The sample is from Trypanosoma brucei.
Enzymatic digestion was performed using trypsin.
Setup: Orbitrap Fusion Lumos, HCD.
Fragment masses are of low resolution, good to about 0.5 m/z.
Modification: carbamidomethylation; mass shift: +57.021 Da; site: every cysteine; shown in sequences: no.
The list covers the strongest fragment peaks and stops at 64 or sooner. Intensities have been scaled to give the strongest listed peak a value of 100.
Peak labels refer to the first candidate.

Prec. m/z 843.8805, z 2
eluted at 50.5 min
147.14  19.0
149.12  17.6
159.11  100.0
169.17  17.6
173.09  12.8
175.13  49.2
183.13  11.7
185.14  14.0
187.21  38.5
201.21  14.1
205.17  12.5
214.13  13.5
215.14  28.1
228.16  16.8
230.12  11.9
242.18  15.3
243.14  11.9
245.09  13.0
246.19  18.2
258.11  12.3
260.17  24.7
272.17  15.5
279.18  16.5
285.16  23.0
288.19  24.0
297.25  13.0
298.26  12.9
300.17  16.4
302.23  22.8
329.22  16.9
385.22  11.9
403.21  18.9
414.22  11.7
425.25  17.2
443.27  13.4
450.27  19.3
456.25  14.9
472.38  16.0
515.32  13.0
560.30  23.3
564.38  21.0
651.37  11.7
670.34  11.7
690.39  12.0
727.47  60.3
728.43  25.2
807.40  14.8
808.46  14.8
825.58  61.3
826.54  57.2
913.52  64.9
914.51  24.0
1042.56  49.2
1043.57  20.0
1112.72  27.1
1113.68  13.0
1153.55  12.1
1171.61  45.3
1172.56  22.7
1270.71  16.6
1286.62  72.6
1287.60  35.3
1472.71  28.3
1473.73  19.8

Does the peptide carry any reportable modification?
None to report.

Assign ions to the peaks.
{"W immonium": 159.11, "y1": 175.13, "a2": 187.21, "b2": 215.14, "y2-H2O": 228.16, "y2": 246.19, "y4": 450.27, "y5": 564.38, "y6": 727.47, "y6 isotope": 728.43, "y8": 913.52, "y8 isotope": 914.51, "y9": 1042.56, "y9 isotope": 1043.57, "y10-H2O": 1153.55, "y10": 1171.61, "y10 isotope": 1172.56, "y11": 1286.62, "y11 isotope": 1287.60, "y12": 1472.71, "y12 isotope": 1473.73}

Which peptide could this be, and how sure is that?
ITWDEEADYNGFAR, probability 0.99

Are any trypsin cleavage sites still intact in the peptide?
None were missed.

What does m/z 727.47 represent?
The peak at m/z 727.47 comes from y6, that is, the last 6 residues (YNGFAR), charge 1+.

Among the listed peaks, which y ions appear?
y1, y2, y4, y5, y6, y8, y9, y10, y11 and y12.